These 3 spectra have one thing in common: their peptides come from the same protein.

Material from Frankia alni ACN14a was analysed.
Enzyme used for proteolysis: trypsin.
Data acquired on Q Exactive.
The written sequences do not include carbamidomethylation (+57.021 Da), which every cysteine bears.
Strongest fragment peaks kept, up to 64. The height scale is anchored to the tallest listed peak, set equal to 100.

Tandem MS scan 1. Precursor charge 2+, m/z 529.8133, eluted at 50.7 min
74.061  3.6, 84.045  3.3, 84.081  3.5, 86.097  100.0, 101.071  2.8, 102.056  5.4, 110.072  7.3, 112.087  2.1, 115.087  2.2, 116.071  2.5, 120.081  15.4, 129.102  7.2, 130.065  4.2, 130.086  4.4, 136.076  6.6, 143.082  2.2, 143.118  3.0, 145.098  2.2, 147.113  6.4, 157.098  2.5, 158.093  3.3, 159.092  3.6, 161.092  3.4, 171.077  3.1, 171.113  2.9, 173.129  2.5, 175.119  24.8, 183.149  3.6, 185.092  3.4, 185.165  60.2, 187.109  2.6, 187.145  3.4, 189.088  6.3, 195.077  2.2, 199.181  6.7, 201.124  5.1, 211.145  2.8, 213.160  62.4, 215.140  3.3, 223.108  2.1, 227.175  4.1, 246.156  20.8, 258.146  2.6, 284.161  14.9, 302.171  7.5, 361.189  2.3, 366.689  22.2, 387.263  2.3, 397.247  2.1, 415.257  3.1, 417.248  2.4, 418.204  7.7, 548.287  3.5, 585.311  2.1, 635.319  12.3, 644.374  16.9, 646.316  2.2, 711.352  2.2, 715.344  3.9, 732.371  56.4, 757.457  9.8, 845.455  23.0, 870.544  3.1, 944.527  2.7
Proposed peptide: TSLLILGDAR
P(correct): 99%
Alternatives: none close
Peak labels:
74.061: a1
86.097: L/I immonium
112.087: R-NH3 immonium
158.093: y1-NH3
161.092: a2
171.077: b2-H2O
175.119: y1
189.088: b2
246.156: y2
284.161: b3-H2O
302.171: b3
361.189: y3
387.263: a4
397.247: b4-H2O
415.257: b4
418.204: y4
644.374: y6
757.457: y7
870.544: y8

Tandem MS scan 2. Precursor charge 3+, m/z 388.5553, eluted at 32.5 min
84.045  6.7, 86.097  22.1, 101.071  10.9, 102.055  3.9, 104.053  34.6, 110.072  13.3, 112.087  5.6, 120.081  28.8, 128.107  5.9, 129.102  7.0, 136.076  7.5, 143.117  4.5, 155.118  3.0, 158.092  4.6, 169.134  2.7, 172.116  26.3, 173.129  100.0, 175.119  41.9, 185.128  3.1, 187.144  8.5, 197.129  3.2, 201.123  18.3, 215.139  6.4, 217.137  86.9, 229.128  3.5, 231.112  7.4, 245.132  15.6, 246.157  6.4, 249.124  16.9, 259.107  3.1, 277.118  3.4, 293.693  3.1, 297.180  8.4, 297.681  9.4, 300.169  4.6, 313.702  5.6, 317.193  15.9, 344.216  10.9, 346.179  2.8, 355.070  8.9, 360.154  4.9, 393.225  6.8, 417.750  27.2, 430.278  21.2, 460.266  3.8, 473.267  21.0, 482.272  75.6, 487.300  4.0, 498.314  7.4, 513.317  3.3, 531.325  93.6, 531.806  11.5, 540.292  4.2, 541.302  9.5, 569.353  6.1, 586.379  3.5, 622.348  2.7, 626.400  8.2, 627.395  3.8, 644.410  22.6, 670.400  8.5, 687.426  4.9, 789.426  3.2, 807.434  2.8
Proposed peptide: TVEFTAALRR
P(correct): 99%
Alternatives: none close
Peak labels:
84.045: E-H2O immonium
86.097: L/I immonium
102.055: E immonium
112.087: R-NH3 immonium
120.081: F immonium
158.092: y1-NH3
173.129: a2
175.119: y1
185.128: int. AL
201.123: b2
231.112: int. FT-H2O
249.124: int. FT
259.107: int. EF-H2O
277.118: int. EF
293.693: y5²⁺
344.216: y6²⁺
417.750: y7²⁺
473.267: y8-H2O²⁺
482.272: y8²⁺
498.314: y4-NH3
531.806: y9²⁺
569.353: y5-NH3
586.379: y5
670.400: y6-NH3
687.426: y6

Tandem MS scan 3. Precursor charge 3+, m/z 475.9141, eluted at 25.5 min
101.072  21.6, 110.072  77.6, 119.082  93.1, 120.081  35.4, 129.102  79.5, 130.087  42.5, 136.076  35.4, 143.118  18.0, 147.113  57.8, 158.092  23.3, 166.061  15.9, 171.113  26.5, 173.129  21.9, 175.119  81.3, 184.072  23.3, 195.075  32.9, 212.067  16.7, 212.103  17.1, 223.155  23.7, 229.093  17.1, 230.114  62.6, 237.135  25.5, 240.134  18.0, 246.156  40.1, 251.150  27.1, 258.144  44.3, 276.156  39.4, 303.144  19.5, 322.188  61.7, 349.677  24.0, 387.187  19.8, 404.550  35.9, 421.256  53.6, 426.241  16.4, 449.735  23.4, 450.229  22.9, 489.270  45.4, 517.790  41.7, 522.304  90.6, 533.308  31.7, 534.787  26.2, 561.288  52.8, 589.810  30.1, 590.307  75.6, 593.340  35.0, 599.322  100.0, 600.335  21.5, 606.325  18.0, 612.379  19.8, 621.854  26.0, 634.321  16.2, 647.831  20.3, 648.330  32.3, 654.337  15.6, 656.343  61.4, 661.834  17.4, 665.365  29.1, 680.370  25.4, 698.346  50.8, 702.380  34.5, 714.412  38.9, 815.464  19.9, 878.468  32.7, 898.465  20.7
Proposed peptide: NNYRPTSATVFR
P(correct): 99%
Alternatives: none close
Peak labels:
120.081: F immonium
136.076: Y immonium
158.092: y1-NH3
175.119: y1
212.067: b2-NH3
229.093: b2
322.188: y2
421.256: y3
517.790: y9²⁺
522.304: y4
593.340: y5
599.322: y10²⁺
647.831: y11-NH3²⁺
656.343: y11²⁺
680.370: y6
878.468: y8

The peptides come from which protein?
VWA domain-containing protein (FRAAL1933, Q0RPF0).

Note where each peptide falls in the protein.
TVEFTAALRR (7-16), TSLLILGDAR (399-408), NNYRPTSATVFR (409-420).

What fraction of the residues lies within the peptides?
Coverage 7% (32/476 residues).